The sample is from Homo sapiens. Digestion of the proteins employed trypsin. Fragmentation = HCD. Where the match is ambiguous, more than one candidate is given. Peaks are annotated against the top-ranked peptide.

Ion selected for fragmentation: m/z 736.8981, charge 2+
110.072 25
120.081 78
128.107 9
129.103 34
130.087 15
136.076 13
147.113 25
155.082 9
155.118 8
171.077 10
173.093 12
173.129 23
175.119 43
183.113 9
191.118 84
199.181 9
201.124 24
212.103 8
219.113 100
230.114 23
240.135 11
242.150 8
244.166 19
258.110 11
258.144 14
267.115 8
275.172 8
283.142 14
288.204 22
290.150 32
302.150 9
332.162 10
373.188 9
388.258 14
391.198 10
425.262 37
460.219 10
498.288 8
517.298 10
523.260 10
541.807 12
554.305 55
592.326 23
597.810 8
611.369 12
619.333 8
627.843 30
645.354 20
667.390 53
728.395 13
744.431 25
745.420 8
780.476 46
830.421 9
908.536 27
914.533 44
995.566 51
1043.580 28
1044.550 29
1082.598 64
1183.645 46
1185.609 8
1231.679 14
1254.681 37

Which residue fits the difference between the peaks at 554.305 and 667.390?
Here the gap is 113.085, a match for leucine or isoleucine (L/I) with its residue mass of 113.084.

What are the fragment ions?
219.113 b2, 191.118 a2, 120.081 immonium F, 1082.598 y9, 554.305 y4, 667.390 y5, 995.566 y8, 780.476 y6, 1183.645 y10, 175.119 y1, 425.262 y3, 1254.681 y11, 290.150 b3, 627.843 y11²⁺, 908.536 y7, 110.072 immonium H, 592.326 y10²⁺, 288.204 y2, 173.093 int(AT), 541.807 y9²⁺, 460.219 b5-H2O, 391.198 b4, 373.188 b4-H2O, 155.082 int(AT-H2O), 619.333 y11-NH3²⁺, 498.288 y8²⁺, 242.150 int(QL)

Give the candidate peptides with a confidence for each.
#1 AFATSSQLIEHIR (confident, 99%)

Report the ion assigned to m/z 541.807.
It is y9²⁺ at m/z 541.807: the last 9 residues (SSQLIEHIR), charge 2+.